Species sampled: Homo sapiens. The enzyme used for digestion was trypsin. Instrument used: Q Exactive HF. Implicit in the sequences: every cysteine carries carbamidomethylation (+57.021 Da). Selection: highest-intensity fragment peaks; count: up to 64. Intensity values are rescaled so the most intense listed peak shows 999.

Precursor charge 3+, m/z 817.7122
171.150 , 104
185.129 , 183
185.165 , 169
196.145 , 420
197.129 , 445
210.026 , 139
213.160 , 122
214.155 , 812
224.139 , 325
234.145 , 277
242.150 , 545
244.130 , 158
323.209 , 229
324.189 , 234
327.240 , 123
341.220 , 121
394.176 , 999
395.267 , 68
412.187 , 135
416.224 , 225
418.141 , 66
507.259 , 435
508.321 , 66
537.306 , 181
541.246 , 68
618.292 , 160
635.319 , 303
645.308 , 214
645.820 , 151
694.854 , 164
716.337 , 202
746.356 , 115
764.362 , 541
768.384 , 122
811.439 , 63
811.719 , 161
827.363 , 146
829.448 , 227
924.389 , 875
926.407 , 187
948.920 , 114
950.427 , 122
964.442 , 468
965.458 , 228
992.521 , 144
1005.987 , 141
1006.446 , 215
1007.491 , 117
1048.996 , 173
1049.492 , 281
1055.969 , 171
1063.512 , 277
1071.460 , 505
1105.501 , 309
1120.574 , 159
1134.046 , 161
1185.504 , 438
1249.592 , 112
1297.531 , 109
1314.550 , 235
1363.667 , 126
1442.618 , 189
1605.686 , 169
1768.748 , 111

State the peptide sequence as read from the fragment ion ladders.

The precursor appears at m/z 817.7122 with charge 3+; its neutral mass is 2450.115 Da.

Stepping through the y ions from the C-terminus, beginning from water plus a proton (19.018):
y2 234.145: +215.127 = a mass that would fit K + S
y3 394.176: +160.031 = C(+57.02)
y4 507.259: +113.083 = L/I
y5 635.319: +128.060 = Q
y6 764.362: +129.043 = E
y7 924.389: +160.027 = C(+57.02)
y8 1071.460: +147.071 = F
y9 1185.504: +114.044 = N
y10 1314.550: +129.046 = E
y11 1442.618: +128.068 = Q
y12 1605.686: +163.068 = Y
y13 1768.748: +163.062 = Y
Gap between the last y ion and the whole peptide (MH+): 682.37 = residues not identified by this step

From the N-terminus, the b series, with one proton (1.007) as its origin:
b2 242.150: +241.143 = a mass that would fit L/I + Q
b3 341.220: +99.070 = V

Joining the ladders at b 341.220 and y 1768.748: 342.16 = a mass that would fit R + W

These steps get as far as <gap 241.143>V<gap 342.16>YYQENFCEQLC<gap 215.127>, leaving the gaps open. Each L may be isoleucine.

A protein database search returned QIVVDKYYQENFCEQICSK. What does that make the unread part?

241.143: QI, 241.143 by calculation
342.16: VDK, 342.190 by calculation
215.127: SK, 215.127 by calculation
The peptide's calculated mass is 2450.125 Da.

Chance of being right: 99%
Matched peaks:
ion	m/z
int IV-CO	185.165
int IV	213.160
a2	214.155
b2-H2O	224.139
y2	234.145
b2	242.150
int DK	244.130
b3-H2O	323.209
b3-NH3	324.189
b3	341.220
y3	394.176
int CEQ	418.141
y4	507.259
b5-H2O	537.306
y5-NH3	618.292
y5	635.319
y6-H2O	746.356
y6	764.362
p-H2O+++	811.719
b7-NH3	829.448
y7	924.389
y14++	948.920
b15-NH3++	964.442
b8-NH3	992.521
y16++	1055.969
y8	1071.460
y17++	1105.501
b9-NH3	1120.574
y9	1185.504
y10-NH3	1297.531
y10	1314.550
b11-NH3	1363.667
y11	1442.618
y12	1605.686
y13	1768.748